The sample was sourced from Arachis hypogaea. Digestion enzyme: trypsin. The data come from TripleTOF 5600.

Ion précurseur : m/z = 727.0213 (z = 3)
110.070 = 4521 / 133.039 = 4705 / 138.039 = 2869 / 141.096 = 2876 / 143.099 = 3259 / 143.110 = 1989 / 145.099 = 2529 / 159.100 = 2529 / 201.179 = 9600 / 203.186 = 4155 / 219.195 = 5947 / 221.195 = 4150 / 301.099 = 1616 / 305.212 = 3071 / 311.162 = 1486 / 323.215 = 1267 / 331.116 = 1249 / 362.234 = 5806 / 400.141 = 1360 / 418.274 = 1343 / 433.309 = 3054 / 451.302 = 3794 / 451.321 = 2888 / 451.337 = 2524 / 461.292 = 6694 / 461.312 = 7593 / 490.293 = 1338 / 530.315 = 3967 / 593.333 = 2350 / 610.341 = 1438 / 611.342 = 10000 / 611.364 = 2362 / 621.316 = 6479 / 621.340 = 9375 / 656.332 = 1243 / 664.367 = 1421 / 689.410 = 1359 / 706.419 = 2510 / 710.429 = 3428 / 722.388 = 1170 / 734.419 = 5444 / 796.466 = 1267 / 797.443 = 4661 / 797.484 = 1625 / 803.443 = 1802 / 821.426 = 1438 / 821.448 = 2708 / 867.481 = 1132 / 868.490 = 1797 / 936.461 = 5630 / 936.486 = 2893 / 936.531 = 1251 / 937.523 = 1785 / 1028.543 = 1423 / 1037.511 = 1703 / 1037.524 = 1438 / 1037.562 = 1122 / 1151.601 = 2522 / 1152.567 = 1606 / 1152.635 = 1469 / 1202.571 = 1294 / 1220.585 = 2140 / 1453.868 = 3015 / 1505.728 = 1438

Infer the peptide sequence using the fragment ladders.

Precursor m/z = 727.0213, charge = 3+, neutral mass = 2178.042 Da.

Here is the y series, read from the C-terminus and starting from water plus a proton (19.018):
y1 451.321: +432.303 = K(+304.21)
y2 611.342: +160.021 = C(+57.02)
y3 710.429: +99.087 = V
y4 797.443: +87.014 = S
y5 868.490: +71.047 = A
MH+ exceeds the last y ion by 1310.56, corresponding to residues left unassigned

For the b series, read from the N-terminus and start from a proton (1.007):
b1 362.234: +361.227 = G with the terminal +304.21
b3 621.340: +259.106 = a gap that could be C(+57.02) + V, or M + Q
b4 734.419: +113.079 = L/I
b5 821.448: +87.029 = S
b6 936.486: +115.038 = D
b7 1037.524: +101.038 = T

From b 1037.524, y 868.490 and the neutral mass: 274.04 = residues left unassigned

These singly charged ions give only part of the sequence: (itraq8)-G<259.106>LSDT<274.04>ASVC(cam)K(itraq8). L = Leu or Ile.

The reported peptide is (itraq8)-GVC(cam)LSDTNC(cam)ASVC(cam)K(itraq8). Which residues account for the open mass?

- VC(cam): calculated 259.099, observed 259.106
- NC(cam): calculated 274.074, observed 274.04
Its calculated mass is 2178.069 Da, and the precursor gives 2178.042.

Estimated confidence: secure, 99%
What each peak is: 611.34: y2 | 621.34: b3 | 362.23: b1 | 734.42: b4 | 797.44: y4 | 710.43: y3 | 305.21: cleaved tag | 433.31: a2 | 936.49: b6 | 451.32: y1 | 821.45: b5 | 706.42: a4 | 593.33: a3 | 803.44: b5-H2O | 868.49: y5 | 1037.52: b7